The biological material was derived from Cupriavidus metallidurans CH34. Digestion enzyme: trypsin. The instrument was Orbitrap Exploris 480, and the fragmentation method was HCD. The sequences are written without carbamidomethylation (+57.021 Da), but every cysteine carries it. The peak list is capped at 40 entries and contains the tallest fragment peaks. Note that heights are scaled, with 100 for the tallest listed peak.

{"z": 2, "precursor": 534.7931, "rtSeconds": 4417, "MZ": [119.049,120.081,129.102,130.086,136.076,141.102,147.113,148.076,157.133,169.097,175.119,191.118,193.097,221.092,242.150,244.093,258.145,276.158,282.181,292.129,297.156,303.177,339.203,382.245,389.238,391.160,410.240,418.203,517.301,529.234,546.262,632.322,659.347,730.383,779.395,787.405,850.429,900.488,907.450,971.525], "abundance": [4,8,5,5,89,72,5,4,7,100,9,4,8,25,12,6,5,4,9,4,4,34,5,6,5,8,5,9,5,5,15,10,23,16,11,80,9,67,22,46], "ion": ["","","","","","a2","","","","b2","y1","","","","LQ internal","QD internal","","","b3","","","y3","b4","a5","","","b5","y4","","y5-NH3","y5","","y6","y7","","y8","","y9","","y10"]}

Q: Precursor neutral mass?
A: In daltons, 1067.572, from (m/z − 1.00728) × 2.

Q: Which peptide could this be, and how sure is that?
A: PALGALQDAGR
Match confidence: 0.99

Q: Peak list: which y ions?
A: y1, y3, y4, y5, y6, y7, y8, y9 and y10.

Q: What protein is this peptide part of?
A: Phosphogluconate dehydratase (edd, Q1LPJ5), residues 496 to 506.

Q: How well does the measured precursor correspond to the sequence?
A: theoretical_mz=534.7935; error=-0.7 ppm.

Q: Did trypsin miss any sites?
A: Missed sites: 0.